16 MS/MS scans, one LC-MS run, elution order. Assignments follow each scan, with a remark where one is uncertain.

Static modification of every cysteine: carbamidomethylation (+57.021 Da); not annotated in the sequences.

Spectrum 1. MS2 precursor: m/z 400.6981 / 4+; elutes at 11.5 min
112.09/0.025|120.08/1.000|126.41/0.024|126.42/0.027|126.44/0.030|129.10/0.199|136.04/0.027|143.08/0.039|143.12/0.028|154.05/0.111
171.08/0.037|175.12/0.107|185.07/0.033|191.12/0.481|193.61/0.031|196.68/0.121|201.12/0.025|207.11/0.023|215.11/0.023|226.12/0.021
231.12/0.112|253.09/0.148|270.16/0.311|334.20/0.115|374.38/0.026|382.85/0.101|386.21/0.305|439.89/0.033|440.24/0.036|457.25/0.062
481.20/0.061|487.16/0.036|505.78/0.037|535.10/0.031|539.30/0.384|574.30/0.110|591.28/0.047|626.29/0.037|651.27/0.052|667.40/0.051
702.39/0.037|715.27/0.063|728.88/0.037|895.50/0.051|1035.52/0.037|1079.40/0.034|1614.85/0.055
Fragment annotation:
ion	m/z
imm R-17	112.09
imm F	120.08
y1	175.12
a2	191.12
y2-17	215.11
internal HD	253.09
y5^2+	270.16
y6^2+	334.20
internal HDID	481.20
internal SM(ox)HD	487.16
y9^2+	505.78
y5	539.30
y10^2+	574.30
y6	667.40
y8	895.50
Peptide call: AFSM(ox)HDIDKHGIGR
Assignment confidence: probable
Other candidates: none in contention
Mods: oxidation on M4 | Share of listed intensity explained: 61% | Taxon: Sordaria macrospora | Neutral mass: 1598.763 Da | Order taken from the database: A1-M4, I7-D8, H10-G13

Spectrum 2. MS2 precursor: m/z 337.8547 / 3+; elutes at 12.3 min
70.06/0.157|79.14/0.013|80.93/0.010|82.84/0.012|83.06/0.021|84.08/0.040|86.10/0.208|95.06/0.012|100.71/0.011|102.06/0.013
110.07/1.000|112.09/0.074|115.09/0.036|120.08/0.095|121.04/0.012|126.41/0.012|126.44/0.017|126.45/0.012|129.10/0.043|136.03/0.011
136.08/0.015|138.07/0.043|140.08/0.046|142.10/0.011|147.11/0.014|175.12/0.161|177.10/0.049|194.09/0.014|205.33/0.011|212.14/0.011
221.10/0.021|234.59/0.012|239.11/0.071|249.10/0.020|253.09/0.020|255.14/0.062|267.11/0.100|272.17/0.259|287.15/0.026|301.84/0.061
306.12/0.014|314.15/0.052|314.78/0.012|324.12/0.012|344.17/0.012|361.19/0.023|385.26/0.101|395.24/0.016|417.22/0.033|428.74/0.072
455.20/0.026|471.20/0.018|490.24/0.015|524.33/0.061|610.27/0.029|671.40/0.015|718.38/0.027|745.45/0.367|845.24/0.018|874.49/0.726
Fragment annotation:
ion	m/z
imm P	70.06
imm L/I	86.10
imm E	102.06
imm H	110.07
imm R-17	112.09
imm F	120.08
y1	175.12
a2	239.11
b2-18	249.10
y2-17	255.14
b2	267.11
y2	272.17
b3-18	306.12
b5^2+	314.15
y3	385.26
y7-18^2+	428.74
b4	471.20
internal EGFR	490.24
y4-17	524.33
b5-17	610.27
y5-17	671.40
y6	745.45
y7	874.49
Peptide call: HEGFRIPR
Assignment confidence: secure
Other candidates: none in contention
Mods: none | Share of listed intensity explained: 82% | Taxon: Sordaria macrospora | Neutral mass: 1010.542 Da | Order taken from the database: G3-F4

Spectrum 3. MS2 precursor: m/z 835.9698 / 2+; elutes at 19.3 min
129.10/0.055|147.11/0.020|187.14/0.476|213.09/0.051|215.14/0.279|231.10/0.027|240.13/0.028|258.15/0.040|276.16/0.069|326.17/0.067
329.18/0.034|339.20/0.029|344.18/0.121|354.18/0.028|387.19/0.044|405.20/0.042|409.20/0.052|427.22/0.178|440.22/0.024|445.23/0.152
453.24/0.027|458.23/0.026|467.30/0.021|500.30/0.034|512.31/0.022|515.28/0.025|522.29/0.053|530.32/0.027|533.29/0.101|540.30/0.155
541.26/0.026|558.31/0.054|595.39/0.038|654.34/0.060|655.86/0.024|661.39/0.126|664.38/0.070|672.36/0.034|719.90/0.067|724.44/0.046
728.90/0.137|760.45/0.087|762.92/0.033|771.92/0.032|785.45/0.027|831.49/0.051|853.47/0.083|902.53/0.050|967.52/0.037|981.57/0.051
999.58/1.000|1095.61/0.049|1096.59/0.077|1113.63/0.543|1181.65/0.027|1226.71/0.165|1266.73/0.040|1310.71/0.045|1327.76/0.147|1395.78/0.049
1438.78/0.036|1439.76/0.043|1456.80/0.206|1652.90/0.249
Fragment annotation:
ion	m/z
y1-18	129.10
y1	147.11
a2	187.14
internal ET-18	213.09
b2	215.14
internal ET	231.10
internal PAA	240.13
y2-18	258.15
y2	276.16
b3-18	326.17
internal TLN	329.18
internal PAAV	339.20
b3	344.18
internal NPAA	354.18
y3-18	387.19
y3	405.20
b4-18	427.22
b4	445.23
internal ETLN	458.23
internal PAAVK	467.30
y9^2+	500.30
y4-18	515.28
a5	530.32
y4	533.29
b5-18	540.30
b5	558.31
internal PAAVKK	595.39
y12-17^2+	655.86
y5	661.39
y12^2+	664.38
b6	672.36
y13-18^2+	719.90
y13^2+	728.90
y6	760.45
b14^2+	762.92
y14^2+	785.45
y7	831.49
y8	902.53
y9-18	981.57
y9	999.58
y10-18	1095.61
y10-17	1096.59
y10	1113.63
y11	1226.71
b12	1266.73
y12	1327.76
b13	1395.78
y13-18	1438.78
y13-17	1439.76
y13	1456.80
Peptide call: TIETLNPAAVKKEEK
Assignment confidence: secure
Other candidates: none in contention
Mods: none | Share of listed intensity explained: 87% | Taxon: Sordaria macrospora | Neutral mass: 1669.925 Da | Order taken from the database: none

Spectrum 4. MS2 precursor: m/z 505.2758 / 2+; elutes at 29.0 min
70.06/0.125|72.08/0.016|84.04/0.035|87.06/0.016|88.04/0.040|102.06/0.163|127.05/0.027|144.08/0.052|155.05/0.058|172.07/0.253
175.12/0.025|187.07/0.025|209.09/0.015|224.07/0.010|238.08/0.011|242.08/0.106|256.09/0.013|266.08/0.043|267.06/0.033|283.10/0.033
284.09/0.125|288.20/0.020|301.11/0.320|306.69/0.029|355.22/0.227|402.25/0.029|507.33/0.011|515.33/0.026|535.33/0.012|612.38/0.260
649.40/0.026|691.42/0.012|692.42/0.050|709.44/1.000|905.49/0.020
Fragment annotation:
ion	m/z
imm P	70.06
imm E-18	84.04
a1	87.06
imm E	102.06
a2	144.08
b2-17	155.05
b2	172.07
y1	175.12
internal GE	187.07
b3-18	283.10
b3-17	284.09
y2	288.20
b3	301.11
y5^2+	306.69
y6^2+	355.22
y3	402.25
y4	515.33
y5	612.38
y6-17	692.42
y6	709.44
Peptide call: NGEPPLNIR
Assignment confidence: secure
Other candidates: none in contention
Mods: none | Share of listed intensity explained: 88% | Taxon: Sordaria macrospora | Neutral mass: 1008.537 Da | Order taken from the database: N1-G2

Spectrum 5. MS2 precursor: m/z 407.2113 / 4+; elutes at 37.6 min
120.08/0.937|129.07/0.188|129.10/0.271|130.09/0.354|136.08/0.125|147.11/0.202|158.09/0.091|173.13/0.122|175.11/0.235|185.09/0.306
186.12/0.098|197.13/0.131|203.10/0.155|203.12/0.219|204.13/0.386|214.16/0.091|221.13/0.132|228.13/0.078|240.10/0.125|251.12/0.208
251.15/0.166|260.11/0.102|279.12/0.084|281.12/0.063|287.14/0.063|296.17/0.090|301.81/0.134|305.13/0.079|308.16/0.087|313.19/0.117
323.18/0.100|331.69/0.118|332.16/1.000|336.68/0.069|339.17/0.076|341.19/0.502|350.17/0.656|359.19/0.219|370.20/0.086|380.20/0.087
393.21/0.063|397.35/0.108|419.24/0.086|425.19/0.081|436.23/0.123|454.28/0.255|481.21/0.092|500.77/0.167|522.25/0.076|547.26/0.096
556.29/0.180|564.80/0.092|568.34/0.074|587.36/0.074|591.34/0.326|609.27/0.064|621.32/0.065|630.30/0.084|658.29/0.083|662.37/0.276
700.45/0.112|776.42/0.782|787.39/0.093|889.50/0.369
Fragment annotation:
ion	m/z
imm F	120.08
y1-18	129.10
y1-17	130.09
y1	147.11
a2	175.11
b2-18	185.09
y2-18	186.12
b2	203.10
y2	204.13
internal IN	228.13
internal FM-28	251.12
internal HL	251.15
internal MQ	260.11
internal FM	279.12
y5^2+	296.17
y6-17^2+	323.18
y6^2+	331.69
b3-18	332.16
y3	341.19
b3	350.17
y7-17^2+	380.20
internal INAH	436.23
y4	454.28
b4	481.21
y9-17^2+	500.77
y10-17^2+	564.80
y5	591.34
b5	609.27
y6	662.37
y7	776.42
y8	889.50
Peptide call: TTFMQQINAHLHGK
Assignment confidence: secure
Other candidates: none in contention
Mods: none | Share of listed intensity explained: 71% | Taxon: Sordaria macrospora | Neutral mass: 1624.816 Da | Order taken from the database: none

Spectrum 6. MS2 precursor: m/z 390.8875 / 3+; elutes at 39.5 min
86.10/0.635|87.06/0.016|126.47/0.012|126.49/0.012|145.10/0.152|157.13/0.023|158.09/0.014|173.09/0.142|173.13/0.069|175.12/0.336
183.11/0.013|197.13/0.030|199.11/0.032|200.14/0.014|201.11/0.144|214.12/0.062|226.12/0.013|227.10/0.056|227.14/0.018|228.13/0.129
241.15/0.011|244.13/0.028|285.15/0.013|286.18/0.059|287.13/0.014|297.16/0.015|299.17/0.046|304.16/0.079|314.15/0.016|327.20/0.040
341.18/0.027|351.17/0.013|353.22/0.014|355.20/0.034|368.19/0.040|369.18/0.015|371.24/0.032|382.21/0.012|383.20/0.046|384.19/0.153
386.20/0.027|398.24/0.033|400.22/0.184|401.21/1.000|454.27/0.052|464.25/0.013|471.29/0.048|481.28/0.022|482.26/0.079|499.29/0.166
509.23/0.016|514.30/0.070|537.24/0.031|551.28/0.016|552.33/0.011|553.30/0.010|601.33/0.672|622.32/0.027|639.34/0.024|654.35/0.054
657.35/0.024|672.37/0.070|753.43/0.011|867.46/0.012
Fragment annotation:
ion	m/z
imm L/I	86.10
imm N	87.06
a2	145.10
y1-17	158.09
b2	173.09
y1	175.12
internal PE-28	199.11
internal LN-28	200.14
y3^2+	201.11
internal NV	214.12
internal PE	227.10
internal LN	228.13
internal NVA	285.15
b3	286.18
y2-17	287.13
internal ALN	299.17
y2	304.16
internal LNV	327.20
b4-18	382.21
y3-18	383.20
y3-17	384.19
internal ALNV	398.24
b4	400.22
y3	401.21
a5	471.29
b5-18	481.28
b5-17	482.26
b5	499.29
y4	514.30
b6-17	553.30
y5	601.33
b7-18	639.34
y6-18	654.35
y6	672.37
y7-18	753.43
y8-18	867.46
Peptide call: TALNVASIPER
Assignment confidence: secure
Other candidates: none in contention
Mods: none | Share of listed intensity explained: 88% | Taxon: Sordaria macrospora | Neutral mass: 1169.641 Da | Order taken from the database: T1-A2

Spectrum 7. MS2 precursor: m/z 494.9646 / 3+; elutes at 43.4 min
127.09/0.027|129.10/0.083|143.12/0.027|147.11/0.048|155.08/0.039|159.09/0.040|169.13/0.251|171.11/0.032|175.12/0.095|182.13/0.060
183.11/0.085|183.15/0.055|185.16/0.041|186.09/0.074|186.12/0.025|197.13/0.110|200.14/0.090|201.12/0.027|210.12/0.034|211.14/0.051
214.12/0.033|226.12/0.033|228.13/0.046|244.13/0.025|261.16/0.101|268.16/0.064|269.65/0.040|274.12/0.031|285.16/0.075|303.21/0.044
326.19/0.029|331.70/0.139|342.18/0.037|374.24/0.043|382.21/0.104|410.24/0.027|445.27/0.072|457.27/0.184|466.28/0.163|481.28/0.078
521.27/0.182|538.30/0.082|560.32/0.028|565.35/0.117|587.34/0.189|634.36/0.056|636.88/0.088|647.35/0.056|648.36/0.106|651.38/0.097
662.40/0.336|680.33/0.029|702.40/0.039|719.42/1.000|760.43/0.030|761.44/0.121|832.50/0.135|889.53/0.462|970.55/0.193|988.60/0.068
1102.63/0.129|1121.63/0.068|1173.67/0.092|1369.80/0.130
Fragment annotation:
ion	m/z
internal GP-28	127.09
internal VA-28	143.12
internal GP	155.08
internal PV-28	169.13
internal VA	171.11
y1	175.12
a2	183.15
internal AN	186.09
internal NV-28	186.12
internal PV	197.13
b2	211.14
internal NV	214.12
internal GIG	228.13
internal PVA	268.16
internal VAN	285.16
y2	303.21
y5^2+	331.70
internal ANVG	342.18
internal PVAN	382.21
y8^2+	445.27
y13^3+	457.27
y3	466.28
internal PVANV	481.28
internal PVANVG	538.30
y4	565.35
y11^2+	587.34
b7-17	634.36
y12^2+	636.88
b7	651.38
y5	662.40
y6-17	702.40
y6	719.42
y7	832.50
y8	889.53
y9	988.60
y10	1102.63
y11	1173.67
y13	1369.80
Peptide call: IPVANVGIGPVYKR
Assignment confidence: secure
Other candidates: none in contention
Mods: none | Share of listed intensity explained: 75% | Taxon: Sordaria macrospora | Neutral mass: 1481.872 Da | Order taken from the database: none

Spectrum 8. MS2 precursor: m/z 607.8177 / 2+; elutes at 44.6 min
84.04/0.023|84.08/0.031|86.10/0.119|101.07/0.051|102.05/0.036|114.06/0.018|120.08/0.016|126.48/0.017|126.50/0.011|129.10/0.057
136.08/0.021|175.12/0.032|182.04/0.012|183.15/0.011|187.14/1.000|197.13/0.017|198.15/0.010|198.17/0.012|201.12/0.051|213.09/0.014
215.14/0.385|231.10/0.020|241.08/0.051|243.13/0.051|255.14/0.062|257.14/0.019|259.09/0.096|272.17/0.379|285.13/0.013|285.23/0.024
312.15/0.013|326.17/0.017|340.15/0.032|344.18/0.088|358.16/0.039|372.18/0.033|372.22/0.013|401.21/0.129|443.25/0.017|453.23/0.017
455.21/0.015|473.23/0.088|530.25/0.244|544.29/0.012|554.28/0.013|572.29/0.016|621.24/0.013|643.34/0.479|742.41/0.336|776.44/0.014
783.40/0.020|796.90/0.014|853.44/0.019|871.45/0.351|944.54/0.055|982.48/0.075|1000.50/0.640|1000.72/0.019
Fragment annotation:
ion	m/z
imm E-18	84.04
imm L/I	86.10
imm E	102.05
y1	175.12
a2	187.14
b2-18	197.13
b2	215.14
internal EE-28	231.10
internal EE-18	241.08
internal LE	243.13
y2-17	255.14
internal EE	259.09
y2	272.17
internal EEV-18	340.15
b3	344.18
internal EEV	358.16
internal LEE	372.18
y3	401.21
b4-18	455.21
b4	473.23
y4	530.25
b5-18	554.28
b5	572.29
y5	643.34
y6	742.41
y7-18	853.44
y7	871.45
y8-18	982.48
y8	1000.50
Peptide call: TLEEVLEEPR
Assignment confidence: secure
Other candidates: none in contention
Mods: none | Share of listed intensity explained: 89% | Taxon: Sordaria macrospora | Neutral mass: 1213.621 Da | Order taken from the database: T1-L2

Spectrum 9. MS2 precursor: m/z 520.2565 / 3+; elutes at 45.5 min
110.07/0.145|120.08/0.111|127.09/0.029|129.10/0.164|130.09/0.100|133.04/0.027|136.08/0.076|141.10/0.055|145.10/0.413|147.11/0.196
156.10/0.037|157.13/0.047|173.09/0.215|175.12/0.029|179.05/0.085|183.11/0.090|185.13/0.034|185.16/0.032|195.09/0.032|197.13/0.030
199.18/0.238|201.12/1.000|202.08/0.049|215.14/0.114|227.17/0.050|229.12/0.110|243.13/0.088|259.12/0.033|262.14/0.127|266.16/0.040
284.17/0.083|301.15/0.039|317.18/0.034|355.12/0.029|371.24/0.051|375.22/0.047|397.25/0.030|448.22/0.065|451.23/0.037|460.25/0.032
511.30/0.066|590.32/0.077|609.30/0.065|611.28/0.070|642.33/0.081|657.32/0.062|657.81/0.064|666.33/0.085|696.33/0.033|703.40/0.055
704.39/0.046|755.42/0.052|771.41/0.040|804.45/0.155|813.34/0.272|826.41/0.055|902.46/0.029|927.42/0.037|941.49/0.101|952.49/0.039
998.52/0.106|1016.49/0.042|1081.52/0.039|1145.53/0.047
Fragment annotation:
ion	m/z
imm H	110.07
y1-18	129.10
y1-17	130.09
y1	147.11
a2	201.12
b2	229.12
y2	262.14
y3	375.22
y5	590.32
y6	703.40
y7	804.45
y9	998.52
Peptide call: DLNSMGHTLSQLDK
Assignment confidence: secure
Other candidates: none in contention
Mods: none | Share of listed intensity explained: 38% | Taxon: Sordaria macrospora | Neutral mass: 1557.748 Da | Order taken from the database: D1-L2, N3-M5, G6-H7, S10-Q11

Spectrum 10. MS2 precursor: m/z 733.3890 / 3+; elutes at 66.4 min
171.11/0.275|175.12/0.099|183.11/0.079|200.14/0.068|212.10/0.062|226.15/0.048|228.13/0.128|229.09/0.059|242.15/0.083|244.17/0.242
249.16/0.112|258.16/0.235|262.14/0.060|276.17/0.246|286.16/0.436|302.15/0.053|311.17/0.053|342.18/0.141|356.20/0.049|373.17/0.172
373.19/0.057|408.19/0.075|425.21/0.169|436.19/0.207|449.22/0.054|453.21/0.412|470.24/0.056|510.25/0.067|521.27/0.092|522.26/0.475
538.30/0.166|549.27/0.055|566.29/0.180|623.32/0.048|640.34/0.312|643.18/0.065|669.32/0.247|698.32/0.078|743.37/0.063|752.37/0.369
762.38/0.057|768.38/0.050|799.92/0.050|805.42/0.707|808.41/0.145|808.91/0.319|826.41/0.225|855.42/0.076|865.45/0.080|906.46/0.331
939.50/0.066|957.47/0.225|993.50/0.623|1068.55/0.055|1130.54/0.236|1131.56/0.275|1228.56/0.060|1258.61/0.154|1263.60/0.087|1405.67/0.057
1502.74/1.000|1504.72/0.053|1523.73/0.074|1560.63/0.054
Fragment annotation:
ion	m/z
b2	171.11
y1	175.12
internal NL-28	200.14
internal NL	228.13
internal NN	229.09
b3	242.15
y2-18	258.16
y2	276.17
internal PFG	302.15
internal NNL	342.18
b4	356.20
internal PFGA	373.19
b5-17	453.21
b5	470.24
b6-17	566.29
y14-17^2+	743.37
y15-17^2+	799.92
y7	805.42
y15^2+	808.41
y8	906.46
y9	993.50
y10	1130.54
y12	1258.61
y13	1405.67
y14	1502.74
Peptide call: IGANNLLPFGAHSTPGVFETR
Assignment confidence: probable
Other candidates: none in contention
Mods: none | Share of listed intensity explained: 50% | Taxon: Sordaria macrospora | Neutral mass: 2197.145 Da | Order taken from the database: I1-G2, G10-A11, P15-E19

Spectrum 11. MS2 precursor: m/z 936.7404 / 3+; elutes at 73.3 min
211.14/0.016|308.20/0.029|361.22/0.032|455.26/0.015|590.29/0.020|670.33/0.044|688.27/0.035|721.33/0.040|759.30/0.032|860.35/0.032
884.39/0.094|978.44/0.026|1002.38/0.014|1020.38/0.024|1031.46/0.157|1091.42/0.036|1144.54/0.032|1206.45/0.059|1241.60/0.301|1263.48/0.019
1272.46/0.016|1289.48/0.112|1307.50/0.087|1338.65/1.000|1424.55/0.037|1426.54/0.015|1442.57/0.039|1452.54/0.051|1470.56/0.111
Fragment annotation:
ion	m/z
internal PI	211.14
internal PPI	308.20
y3	361.22
internal PPIF	455.26
y5	590.29
b6	688.27
y6	721.33
b7	759.30
b8	860.35
y7	884.39
b9-18	1002.38
b9	1020.38
y8	1031.46
b10	1091.42
y9	1144.54
b11	1206.45
y10	1241.60
b12-18	1289.48
b12	1307.50
y11	1338.65
a13	1442.57
b13-18	1452.54
b13	1470.56
Peptide call: DSNSFHATCADTYPPIFYMNDVSR
Assignment confidence: secure
Other candidates: none in contention
Mods: only the fixed ones | Share of listed intensity explained: 94% | Taxon: Sordaria macrospora | Neutral mass: 2807.199 Da | Order taken from the database: D1-H6, N20-D21, V22-R24

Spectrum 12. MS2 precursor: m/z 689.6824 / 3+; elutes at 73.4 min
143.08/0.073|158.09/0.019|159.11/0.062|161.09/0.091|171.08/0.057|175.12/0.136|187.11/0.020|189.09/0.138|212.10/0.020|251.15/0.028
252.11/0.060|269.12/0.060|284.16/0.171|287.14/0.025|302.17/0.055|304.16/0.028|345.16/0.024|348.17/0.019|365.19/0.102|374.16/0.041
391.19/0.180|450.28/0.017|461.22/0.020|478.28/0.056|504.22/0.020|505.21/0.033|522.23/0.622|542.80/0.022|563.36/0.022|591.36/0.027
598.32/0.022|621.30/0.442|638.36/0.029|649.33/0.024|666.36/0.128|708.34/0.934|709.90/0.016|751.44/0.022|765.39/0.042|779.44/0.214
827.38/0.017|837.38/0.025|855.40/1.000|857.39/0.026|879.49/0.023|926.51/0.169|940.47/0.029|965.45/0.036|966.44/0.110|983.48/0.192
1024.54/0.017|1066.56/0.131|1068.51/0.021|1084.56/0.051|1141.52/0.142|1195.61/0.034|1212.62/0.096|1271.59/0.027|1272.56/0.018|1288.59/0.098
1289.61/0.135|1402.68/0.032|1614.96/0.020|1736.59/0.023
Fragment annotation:
ion	m/z
y1-17	158.09
internal SV-28	159.11
a2	161.09
b2-18	171.08
y1	175.12
internal SV	187.11
b2	189.09
internal HL	251.15
internal NH	252.11
b3-18	284.16
y2-17	287.14
b3	302.17
y2	304.16
internal LNH	365.19
y3-17	374.16
y3	391.19
internal LLNH	478.28
y4-18	504.22
y4-17	505.21
y4	522.23
b10^2+	542.80
y5	621.30
a6	638.36
b6-17	649.33
b6	666.36
y6	708.34
b7	779.44
y7-18	837.38
y7	855.40
b8	926.51
y8-18	965.45
y8-17	966.44
y8	983.48
b10-18	1066.56
b10	1084.56
y10	1141.52
b11-17	1195.61
b11	1212.62
y11-17	1271.59
y11	1288.59
Peptide call: STLLNHLFGTQFSVMSER
Assignment confidence: secure
Other candidates: none in contention
Mods: none | Share of listed intensity explained: 89% | Taxon: Sordaria macrospora | Neutral mass: 2066.025 Da | Order taken from the database: S1-T2, L4-H6, G9-T10

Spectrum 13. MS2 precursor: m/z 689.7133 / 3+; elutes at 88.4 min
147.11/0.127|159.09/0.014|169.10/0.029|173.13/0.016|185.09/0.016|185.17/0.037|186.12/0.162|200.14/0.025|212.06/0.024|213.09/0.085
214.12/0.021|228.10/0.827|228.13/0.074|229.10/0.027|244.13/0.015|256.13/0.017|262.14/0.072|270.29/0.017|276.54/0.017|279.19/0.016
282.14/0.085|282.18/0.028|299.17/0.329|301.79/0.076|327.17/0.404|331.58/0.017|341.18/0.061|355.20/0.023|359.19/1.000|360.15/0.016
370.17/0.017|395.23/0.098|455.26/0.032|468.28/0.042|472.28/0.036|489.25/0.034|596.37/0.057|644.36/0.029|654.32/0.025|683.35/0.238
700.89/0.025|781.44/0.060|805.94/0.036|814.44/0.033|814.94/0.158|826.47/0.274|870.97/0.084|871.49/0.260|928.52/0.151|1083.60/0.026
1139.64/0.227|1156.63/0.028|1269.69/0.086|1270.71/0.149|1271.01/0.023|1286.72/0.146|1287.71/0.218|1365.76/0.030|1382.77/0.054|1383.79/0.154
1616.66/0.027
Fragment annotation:
ion	m/z
y1	147.11
internal PA	169.10
internal PD-28	185.09
internal NV-28	186.12
internal AK	200.14
internal PD	213.09
internal NV	214.12
b2	228.10
internal IN	228.13
internal PAS	256.13
y2	262.14
a3	299.17
b3	327.17
y3-18	341.18
internal PASV	355.20
y3	359.19
internal PASVI	468.28
y4	472.28
y16-17^2+	805.94
y16^2+	814.44
y8	826.47
y12	1139.64
y13-17	1269.69
y14-17	1382.77
Peptide call: (ac)-ANVINNLFGGAKPASVIPDK
Assignment confidence: secure
Other candidates: none in contention
Mods: acetylation on the N-terminus | Share of listed intensity explained: 62% | Taxon: Sordaria macrospora | Neutral mass: 2066.118 Da | Order taken from the database: A1-N2, N5-F8, G9-K12, P13-V16

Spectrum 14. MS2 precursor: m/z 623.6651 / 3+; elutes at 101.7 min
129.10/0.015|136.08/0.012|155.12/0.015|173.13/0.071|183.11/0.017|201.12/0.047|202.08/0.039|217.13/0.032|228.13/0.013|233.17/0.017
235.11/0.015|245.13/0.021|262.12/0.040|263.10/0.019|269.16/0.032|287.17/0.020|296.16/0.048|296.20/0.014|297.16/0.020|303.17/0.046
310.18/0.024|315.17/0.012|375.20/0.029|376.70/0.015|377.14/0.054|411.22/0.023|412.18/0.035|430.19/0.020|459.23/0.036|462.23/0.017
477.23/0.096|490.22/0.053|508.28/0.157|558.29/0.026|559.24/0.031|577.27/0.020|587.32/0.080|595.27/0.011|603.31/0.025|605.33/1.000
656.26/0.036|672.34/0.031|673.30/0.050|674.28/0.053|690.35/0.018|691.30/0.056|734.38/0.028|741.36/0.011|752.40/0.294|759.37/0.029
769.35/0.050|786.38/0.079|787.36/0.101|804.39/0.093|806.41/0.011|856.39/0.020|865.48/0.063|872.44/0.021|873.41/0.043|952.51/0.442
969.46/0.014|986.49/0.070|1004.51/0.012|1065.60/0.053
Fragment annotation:
ion	m/z
y1-18	129.10
imm Y	136.08
internal SL-28	173.13
internal SL-18	183.11
internal SL	201.12
b3	202.08
internal FP-28	217.13
internal NL	228.13
internal DF-28	235.11
internal FP	245.13
internal FN	262.12
internal DF	263.10
a4	287.17
internal PPT	296.16
b4-18	297.16
y5^2+	303.17
y2	310.18
b4	315.17
internal FNL	375.20
y6^2+	376.70
internal DFN	377.14
y3	411.22
b5-18	412.18
b5	430.19
internal PPTY	459.23
y4	508.28
b6-18	559.24
b6	577.27
y5-18	587.32
y5	605.33
b7-18	673.30
b7-17	674.28
b7	691.30
y6-18	734.38
y6	752.40
b8-18	786.38
b8-17	787.36
b8	804.39
y7	865.48
y8	952.51
b10-18	986.49
b10	1004.51
y9	1065.60
Peptide call: GGSLDFNLISLFPPTYK
Assignment confidence: secure
Other candidates: none in contention
Mods: none | Share of listed intensity explained: 85% | Taxon: Sordaria macrospora | Neutral mass: 1867.973 Da | Order taken from the database: G1-S3, Y16-K17

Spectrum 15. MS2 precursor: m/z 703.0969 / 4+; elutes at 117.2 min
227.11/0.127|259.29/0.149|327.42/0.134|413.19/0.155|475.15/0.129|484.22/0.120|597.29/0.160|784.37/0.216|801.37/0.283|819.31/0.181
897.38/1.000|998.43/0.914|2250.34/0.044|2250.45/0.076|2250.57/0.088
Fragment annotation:
ion	m/z
b2	227.11
b4-18	413.19
b5-18	484.22
y5	597.29
b8	801.37
y8	897.38
y9	998.43
Peptide call: EPGFADAIANQLVWSVITGQDSAEYK
Assignment confidence: uncertain
Other candidates: none in contention
Neutral mass: 2808.358 Da

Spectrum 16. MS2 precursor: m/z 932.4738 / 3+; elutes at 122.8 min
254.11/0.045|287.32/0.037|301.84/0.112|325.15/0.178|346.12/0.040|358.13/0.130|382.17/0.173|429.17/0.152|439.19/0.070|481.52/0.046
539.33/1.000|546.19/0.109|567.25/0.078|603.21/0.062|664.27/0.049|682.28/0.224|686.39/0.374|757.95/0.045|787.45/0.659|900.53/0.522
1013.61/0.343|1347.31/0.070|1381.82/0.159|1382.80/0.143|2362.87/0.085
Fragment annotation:
ion	m/z
b3-17	254.11
b4-17	325.15
internal GGQD	358.13
b5-17	382.17
b6-17	439.19
y5	539.33
internal PADM(ox)D	546.19
b7-17	567.25
b8-17	682.28
y6	686.39
y7	787.45
y8	900.53
y9	1013.61
y13	1381.82
Peptide call: QAAAGGQDLGPADM(ox)DPASILLTFPPGLR
Assignment confidence: uncertain
Other candidates: none in contention
Neutral mass: 2794.400 Da

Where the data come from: Taxonomy: Sordaria macrospora. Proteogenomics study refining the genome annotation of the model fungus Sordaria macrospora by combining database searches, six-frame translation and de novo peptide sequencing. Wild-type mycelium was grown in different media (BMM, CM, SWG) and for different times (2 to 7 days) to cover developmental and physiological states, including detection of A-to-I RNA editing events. The protease used was trypsin.